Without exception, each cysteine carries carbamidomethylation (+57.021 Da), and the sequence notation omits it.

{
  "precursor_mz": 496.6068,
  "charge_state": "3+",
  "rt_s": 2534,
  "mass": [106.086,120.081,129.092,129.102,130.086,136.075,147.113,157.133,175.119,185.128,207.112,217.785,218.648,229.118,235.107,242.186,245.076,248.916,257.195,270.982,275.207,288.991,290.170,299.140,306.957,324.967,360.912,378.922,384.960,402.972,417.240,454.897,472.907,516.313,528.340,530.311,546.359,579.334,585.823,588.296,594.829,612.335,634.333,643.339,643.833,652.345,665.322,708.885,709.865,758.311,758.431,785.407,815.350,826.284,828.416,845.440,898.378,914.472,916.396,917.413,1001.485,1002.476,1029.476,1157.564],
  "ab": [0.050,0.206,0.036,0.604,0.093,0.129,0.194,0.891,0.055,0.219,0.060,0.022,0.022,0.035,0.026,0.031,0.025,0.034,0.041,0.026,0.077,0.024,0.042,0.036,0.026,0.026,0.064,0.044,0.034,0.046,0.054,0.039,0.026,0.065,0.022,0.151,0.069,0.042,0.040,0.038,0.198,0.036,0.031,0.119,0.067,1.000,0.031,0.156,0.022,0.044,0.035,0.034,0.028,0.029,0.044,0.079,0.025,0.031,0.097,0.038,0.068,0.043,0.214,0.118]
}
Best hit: ALDELREDGTLKK
Certainty: 99%
Calculated monoisotopic mass: 1486.7991 Da
Precursor error: -0.4 ppm
Bond coverage: 7 of 12
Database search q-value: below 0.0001
Neutral mass: 1486.799 Da
Stretches of unproven order: L5-D8, G9-L11
Ion assignments: 147.113 (y1 +K), 275.207 (y2 +K), 546.359 (y5 +GTL), 530.311 (y9++), 594.829 (y10++ +E), 652.345 (y11++ +D), 708.885 (y12++ +L), 185.128 (b2 +AL), 129.102 (y1-H2O), 130.086 (y1-NH3), 257.195 (y2-H2O), 585.823 (y10-H2O++), 643.339 (y11-H2O++), 643.833 (y11-NH3++), 157.133 (a2), 229.118 (internal LD), 242.186 (internal LK), 245.076 (internal DE)

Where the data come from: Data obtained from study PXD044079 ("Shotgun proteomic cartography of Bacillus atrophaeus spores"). Material from Bacillus atrophaeus ATCC 9372 was analysed. The digest was prepared with trypsin. Measured on Q Exactive HF.